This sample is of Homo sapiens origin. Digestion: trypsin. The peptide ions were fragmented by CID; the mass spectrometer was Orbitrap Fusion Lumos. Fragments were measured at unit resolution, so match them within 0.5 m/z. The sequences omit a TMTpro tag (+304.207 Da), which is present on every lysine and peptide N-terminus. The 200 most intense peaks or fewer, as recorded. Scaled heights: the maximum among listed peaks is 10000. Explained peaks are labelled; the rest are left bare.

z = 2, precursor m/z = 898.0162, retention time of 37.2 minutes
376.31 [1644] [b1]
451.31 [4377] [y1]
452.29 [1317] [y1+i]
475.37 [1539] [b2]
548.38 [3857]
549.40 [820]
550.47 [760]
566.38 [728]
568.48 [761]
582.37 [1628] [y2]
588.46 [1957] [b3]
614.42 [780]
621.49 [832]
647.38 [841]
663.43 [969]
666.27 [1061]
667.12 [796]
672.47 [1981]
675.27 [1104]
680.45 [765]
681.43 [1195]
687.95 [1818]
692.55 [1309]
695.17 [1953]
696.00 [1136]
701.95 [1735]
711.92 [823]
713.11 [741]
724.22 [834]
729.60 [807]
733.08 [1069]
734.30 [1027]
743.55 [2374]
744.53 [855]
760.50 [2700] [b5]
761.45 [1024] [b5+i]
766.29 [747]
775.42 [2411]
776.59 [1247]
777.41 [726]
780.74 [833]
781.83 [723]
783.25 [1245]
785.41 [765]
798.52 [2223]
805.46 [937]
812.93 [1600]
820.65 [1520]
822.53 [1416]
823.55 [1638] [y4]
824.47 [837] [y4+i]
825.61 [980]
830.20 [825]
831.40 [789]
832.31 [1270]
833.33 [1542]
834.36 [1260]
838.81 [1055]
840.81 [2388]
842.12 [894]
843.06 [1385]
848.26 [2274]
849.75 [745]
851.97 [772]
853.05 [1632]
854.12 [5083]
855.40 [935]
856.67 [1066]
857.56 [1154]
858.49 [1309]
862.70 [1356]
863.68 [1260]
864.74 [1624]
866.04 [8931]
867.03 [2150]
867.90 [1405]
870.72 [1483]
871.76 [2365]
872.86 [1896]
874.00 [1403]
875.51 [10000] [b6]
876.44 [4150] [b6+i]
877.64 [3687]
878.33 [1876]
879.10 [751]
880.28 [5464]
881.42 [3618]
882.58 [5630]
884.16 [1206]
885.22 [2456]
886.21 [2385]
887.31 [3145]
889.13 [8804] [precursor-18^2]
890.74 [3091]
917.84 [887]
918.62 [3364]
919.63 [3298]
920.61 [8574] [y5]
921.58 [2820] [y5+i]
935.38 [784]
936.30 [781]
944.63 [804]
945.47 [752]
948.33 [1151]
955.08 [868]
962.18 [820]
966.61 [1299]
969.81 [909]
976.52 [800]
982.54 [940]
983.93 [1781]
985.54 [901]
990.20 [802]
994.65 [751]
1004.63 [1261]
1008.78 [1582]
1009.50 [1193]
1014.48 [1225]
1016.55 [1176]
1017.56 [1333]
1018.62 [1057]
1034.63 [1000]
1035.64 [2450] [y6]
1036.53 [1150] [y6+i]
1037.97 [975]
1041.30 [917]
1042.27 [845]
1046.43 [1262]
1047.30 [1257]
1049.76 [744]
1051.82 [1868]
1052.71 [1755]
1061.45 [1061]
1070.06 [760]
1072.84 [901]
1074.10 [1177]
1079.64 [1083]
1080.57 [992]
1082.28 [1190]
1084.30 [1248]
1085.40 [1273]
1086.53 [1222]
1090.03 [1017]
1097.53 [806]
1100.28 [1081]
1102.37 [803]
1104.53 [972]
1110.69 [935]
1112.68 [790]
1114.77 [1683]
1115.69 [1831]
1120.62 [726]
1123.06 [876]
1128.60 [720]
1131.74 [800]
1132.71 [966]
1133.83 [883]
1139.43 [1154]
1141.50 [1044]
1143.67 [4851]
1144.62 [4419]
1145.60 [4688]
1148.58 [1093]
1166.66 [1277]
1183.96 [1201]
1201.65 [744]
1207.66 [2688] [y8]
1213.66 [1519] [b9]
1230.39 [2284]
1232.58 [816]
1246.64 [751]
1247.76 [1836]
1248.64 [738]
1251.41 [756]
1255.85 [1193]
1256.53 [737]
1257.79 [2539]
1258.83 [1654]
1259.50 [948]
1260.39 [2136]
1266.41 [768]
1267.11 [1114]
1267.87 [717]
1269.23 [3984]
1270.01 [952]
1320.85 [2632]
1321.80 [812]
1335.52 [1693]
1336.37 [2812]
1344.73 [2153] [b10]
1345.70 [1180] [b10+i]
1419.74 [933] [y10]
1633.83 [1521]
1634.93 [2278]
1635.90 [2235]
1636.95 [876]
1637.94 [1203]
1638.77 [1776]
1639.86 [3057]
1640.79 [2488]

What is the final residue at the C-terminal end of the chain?
K, lysine.

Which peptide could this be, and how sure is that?
AVLGDDPQLMK
Match probability: 99%

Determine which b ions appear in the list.
b1, b2, b3, b5, b6, b9 and b10.

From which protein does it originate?
TAF6-like RNA polymerase II p300/CBP-associated factor-associated factor 65 kDa subunit 6L (TAF6L, Q9Y6J9), residues 167 to 177.

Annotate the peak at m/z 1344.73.
That's b10 at m/z 1344.73, in other words the first 10 residues (AVLGDDPQLM), charge 1+.